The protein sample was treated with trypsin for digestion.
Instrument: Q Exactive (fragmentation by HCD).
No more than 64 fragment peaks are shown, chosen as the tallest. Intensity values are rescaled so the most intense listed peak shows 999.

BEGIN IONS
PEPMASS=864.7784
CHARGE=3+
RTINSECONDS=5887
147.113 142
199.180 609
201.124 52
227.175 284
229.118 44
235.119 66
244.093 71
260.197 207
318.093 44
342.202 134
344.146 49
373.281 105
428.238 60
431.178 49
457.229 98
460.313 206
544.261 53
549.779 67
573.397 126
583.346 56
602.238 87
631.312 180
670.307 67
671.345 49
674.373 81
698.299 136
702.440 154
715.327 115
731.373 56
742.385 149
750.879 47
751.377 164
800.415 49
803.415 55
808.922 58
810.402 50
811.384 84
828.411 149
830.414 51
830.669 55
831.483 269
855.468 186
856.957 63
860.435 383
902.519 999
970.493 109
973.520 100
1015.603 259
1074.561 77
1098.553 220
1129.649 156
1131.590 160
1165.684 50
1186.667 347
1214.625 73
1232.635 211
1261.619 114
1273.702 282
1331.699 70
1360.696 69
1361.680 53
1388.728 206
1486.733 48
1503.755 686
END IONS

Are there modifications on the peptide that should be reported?
No modifications to list.

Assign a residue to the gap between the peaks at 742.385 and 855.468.
Gap: 113.083 | Match: leucine or isoleucine (L/I) | Residue mass: 113.084

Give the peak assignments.
y1 147.113
int. GEG 244.093
y2 260.197
y3 373.281
b8++ 428.238
b10++ 549.779
b11++ 631.312
b6 671.345
y6 674.373
b13++ 731.373
b7 742.385
b14-H2O++ 750.879
y7 803.415
b15++ 810.402
b8 855.468
y8 860.435
b9 970.493
y9 973.520
y10 1074.561
b10 1098.553
y11 1131.590
y12-H2O 1214.625
y12 1232.635
b11 1261.619
y13 1331.699
b12 1360.696

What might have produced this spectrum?
RAEISNAIDQYVTGTIGEGEDLIK (very strong, 99%)
Probable second peptide in the scan: LLDDSGNIAEELSILK, charge 2, m/z 865.47; its peaks: b2 227.175, b3 342.202, b4 457.229, y4 460.313, b5 544.261, y5 573.397, y6 702.440, b7 715.327, b8 828.411, y7 831.483, y8 902.519, y9 1015.603, y10 1129.649, y11 1186.667, y12 1273.702, y13 1388.728, y14 1503.755